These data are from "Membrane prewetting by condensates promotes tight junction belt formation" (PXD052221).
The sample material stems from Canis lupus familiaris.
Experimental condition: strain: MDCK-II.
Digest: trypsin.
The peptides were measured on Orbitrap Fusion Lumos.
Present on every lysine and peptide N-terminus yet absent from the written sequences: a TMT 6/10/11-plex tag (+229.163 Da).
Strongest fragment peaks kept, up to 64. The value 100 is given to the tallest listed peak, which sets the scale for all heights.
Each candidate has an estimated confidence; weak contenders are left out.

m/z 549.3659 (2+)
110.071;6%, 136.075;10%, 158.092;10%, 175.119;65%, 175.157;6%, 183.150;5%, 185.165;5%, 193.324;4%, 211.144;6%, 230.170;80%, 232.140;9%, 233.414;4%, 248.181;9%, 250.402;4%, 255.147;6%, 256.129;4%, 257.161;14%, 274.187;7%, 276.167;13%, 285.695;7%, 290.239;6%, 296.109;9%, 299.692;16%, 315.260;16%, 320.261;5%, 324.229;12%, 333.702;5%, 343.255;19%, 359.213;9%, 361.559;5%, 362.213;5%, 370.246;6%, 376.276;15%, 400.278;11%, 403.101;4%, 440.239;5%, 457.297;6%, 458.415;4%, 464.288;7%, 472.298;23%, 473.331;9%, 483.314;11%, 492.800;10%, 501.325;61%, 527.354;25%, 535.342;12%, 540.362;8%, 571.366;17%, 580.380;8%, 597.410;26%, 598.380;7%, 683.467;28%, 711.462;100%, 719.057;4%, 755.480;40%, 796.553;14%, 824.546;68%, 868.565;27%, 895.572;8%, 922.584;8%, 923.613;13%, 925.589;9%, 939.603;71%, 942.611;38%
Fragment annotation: 158.092 = y1-NH3 | 175.119 = y1 | 183.150 = internal PL-CO | 211.144 = internal PL | 230.170 = intact tag | 256.129 = internal GTP | 257.161 = y2-NH3 | 274.187 = y2 | 315.260 = a1 | 324.229 = internal PLL | 343.255 = b1 | 370.246 = y3-NH3 | 400.278 = b2 | 473.331 = a3 | 483.314 = b3-H2O | 501.325 = b3 | 540.362 = p-H2O(2+) | 580.380 = y5-NH3 | 597.410 = y5 | 598.380 = b4 | 683.467 = a5 | 711.462 = b5 | 755.480 = y7 | 796.553 = a6 | 824.546 = b6 | 923.613 = b7
Peptide: LGTPLLVR (confident, 99%)
Molecular formula: C48[13C]4H93N12[15N]O12 | Theoretical neutral mass: 1096.7171 Da | Observed mass: 1096.717 Da